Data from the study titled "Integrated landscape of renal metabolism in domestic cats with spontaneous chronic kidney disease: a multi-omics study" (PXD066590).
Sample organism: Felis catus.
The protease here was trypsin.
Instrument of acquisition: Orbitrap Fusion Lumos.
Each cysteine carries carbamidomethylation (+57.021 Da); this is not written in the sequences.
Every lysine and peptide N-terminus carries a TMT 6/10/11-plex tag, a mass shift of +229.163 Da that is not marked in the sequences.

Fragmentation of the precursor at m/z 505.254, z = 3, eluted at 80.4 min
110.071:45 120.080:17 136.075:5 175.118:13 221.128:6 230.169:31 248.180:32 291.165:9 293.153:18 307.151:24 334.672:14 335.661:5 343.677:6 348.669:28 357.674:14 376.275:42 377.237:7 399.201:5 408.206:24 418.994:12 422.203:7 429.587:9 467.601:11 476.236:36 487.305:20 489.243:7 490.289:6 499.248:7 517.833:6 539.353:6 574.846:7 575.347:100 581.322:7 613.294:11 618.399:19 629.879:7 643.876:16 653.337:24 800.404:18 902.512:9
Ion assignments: {"175.118": "y1 +R", "653.337": "y5", "800.404": "y6 +F", "476.236": "b2 +MD", "613.294": "b3 +H", "307.151": "b3++", "357.674": "b4++ +T", "489.243": "y4-NH3", "348.669": "b4-H2O++", "422.203": "b5-H2O++", "499.248": "precursor-H2O+++", "110.071": "immonium H", "120.080": "immonium F", "136.075": "immonium Y", "230.169": "cleaved tag"}
Possible sequences: {"MDHTFFPAYR": "very strong"}
Calculated monoisotopic mass: 1512.7387 Da
Bond coverage: 5 of 9
Organism: Felis catus